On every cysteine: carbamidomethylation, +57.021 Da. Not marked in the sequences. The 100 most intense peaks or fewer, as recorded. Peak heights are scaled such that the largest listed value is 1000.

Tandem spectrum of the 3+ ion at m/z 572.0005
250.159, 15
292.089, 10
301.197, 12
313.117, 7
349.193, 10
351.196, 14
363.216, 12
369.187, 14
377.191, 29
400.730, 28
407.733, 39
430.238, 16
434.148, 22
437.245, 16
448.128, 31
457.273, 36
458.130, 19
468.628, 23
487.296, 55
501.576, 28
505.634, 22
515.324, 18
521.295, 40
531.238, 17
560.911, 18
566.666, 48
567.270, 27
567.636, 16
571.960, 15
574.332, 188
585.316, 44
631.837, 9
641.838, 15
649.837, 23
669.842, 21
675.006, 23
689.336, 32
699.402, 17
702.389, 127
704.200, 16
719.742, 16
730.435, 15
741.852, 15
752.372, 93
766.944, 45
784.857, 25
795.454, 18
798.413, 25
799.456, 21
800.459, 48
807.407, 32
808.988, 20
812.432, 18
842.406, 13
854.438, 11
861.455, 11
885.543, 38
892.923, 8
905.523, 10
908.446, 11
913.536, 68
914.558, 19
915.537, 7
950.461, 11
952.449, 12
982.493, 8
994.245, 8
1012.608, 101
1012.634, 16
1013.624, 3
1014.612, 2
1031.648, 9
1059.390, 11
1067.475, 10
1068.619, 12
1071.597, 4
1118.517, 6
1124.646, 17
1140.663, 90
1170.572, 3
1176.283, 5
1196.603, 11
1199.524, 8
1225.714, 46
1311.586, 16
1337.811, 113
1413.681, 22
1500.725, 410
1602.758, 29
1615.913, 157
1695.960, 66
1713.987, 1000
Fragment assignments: 363.216 = b7-18^2; 377.191 = b4; 400.730 = b8^2; 457.273 = b9^2; 487.296 = y5; 574.332 = y6; 702.389 = y7; 800.459 = b8; 885.543 = a9; 913.536 = b9; 914.558 = y9; 1012.608 = b10; 1068.619 = y11; 1140.663 = b11; 1337.811 = y13; 1713.987 = precursor
Best candidate: [+26.0157]-VGGHLRPGIVQSGGVVR
Assignment confidence: 30%
Precursor neutral mass: 1712.980 Da

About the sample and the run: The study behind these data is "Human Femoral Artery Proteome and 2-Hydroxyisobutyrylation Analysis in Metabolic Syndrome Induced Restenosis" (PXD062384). Origin (species): Homo sapiens. The proteins had been digested by trypsin. Tandem mass spectra were obtained on timsTOF Pro. Multiply charged fragments may be listed at their singly charged m/z, since the data were charge-deconvoluted.